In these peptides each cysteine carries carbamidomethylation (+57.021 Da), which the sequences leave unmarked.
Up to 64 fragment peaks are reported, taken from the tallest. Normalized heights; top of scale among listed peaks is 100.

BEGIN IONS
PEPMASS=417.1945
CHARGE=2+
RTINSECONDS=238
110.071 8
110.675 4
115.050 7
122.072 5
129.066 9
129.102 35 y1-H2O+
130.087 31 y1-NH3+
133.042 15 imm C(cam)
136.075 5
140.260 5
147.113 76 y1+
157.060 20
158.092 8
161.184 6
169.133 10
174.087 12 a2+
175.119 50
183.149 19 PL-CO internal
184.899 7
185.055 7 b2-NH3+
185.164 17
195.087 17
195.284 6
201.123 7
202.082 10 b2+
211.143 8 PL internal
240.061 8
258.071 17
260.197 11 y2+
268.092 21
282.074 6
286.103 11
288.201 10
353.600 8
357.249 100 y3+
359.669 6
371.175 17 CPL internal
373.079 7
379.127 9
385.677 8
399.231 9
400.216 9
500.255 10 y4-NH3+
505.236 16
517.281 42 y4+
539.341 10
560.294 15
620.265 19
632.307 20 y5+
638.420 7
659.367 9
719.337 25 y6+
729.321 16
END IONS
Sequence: NSDCPLK
Certainty: very strong
Mods: only the fixed ones; Calculated monoisotopic mass: 832.3749 Da; Precursor mass error: -0.5 ppm; Explained intensity: 51%; Cleavages seen: 6 of 6; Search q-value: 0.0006; Measured neutral mass: 832.374 Da; Order not shown by the fragments: none

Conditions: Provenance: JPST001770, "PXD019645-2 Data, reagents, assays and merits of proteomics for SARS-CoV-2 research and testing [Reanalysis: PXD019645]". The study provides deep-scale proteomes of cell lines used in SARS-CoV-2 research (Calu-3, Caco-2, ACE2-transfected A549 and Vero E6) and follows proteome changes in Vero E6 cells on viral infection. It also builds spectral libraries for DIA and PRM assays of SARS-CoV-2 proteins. Proteolysis: trypsin. Mass spectrometer: Orbitrap Fusion Lumos.